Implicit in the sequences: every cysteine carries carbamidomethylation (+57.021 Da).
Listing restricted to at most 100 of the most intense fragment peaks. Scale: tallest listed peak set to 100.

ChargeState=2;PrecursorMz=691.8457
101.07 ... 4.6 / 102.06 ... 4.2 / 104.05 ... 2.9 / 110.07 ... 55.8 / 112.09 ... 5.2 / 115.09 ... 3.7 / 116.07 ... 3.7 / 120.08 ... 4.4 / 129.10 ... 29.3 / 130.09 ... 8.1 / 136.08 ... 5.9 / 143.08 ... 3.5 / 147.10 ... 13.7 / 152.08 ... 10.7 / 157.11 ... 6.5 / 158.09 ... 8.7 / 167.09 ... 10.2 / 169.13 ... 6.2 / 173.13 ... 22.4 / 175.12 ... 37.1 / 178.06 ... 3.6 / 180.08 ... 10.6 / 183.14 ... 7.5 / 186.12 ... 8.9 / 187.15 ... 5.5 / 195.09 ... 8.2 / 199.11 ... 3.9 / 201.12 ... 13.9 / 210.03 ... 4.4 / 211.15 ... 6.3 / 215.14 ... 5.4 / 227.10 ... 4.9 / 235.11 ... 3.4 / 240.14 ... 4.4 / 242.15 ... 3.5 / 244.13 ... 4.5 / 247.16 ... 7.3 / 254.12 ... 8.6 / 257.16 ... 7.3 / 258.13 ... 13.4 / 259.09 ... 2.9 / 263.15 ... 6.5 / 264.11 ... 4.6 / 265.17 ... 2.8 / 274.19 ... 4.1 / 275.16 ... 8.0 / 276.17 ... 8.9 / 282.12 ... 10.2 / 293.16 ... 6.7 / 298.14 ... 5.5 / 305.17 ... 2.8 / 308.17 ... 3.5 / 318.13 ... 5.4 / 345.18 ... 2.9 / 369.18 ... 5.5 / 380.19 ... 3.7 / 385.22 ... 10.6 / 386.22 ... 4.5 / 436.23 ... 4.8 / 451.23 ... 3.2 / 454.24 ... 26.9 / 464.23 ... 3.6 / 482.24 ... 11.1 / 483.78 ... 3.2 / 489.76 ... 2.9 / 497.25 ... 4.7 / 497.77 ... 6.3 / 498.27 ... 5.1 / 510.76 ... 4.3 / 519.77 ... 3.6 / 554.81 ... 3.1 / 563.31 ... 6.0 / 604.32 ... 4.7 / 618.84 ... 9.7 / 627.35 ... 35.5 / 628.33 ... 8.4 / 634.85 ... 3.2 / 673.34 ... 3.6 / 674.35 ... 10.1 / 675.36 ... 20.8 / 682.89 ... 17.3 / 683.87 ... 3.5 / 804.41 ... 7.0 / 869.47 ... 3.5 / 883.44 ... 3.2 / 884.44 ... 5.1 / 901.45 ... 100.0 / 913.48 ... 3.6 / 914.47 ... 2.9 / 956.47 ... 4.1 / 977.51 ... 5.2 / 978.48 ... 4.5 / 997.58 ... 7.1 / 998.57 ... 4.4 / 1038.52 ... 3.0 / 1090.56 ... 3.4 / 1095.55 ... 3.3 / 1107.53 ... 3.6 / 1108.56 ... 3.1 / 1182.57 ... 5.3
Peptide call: SLSGHPEAAQMVR (99%)
Mods: none
Chemical formula: C57H95N19O19S
Calculated mass: 1381.6772 Da
Error: -0.3 ppm
Explained intensity: 47%
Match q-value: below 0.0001
Source protein: Cytoskeleton-associated protein 5 (Ckap5, A2AGT5)
Protein's organism: Mus musculus
Stretches of unproven order: S1-L2, A9-M11
Ion assignments:
- immonium Q, 101.07
- immonium E, 102.06
- immonium M, 104.05
- immonium H, 110.07
- immonium R-17, 112.09
- y1-17, 158.09
- a2, 173.13
- y1, 175.12
- b2, 201.12
- y2-17, 257.16
- int. SGH-18, 264.11
- y2, 274.19
- int. SGH, 282.12
- int. PEA, 298.14
- b4, 345.18
- int. PEAA, 369.18
- y8^2, 451.23
- a5, 454.24
- b5-18, 464.23
- b5, 482.24
- y9-18^2, 510.76
- y9^2, 519.77
- y5, 604.32
- y6, 675.36
- y7, 804.41
- y8-18, 883.44
- y8-17, 884.44
- y8, 901.45
- y9, 1038.52
- y10, 1095.55
- y11, 1182.57

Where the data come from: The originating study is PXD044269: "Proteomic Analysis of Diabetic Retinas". The analysed material came from Mus musculus. Experimental condition: strain: C57BL/6J; material: retina; extract: global proteome (no glycan enrichment). Proteins were cut into peptides with trypsin. Instrument of acquisition: LTQ Orbitrap Velos.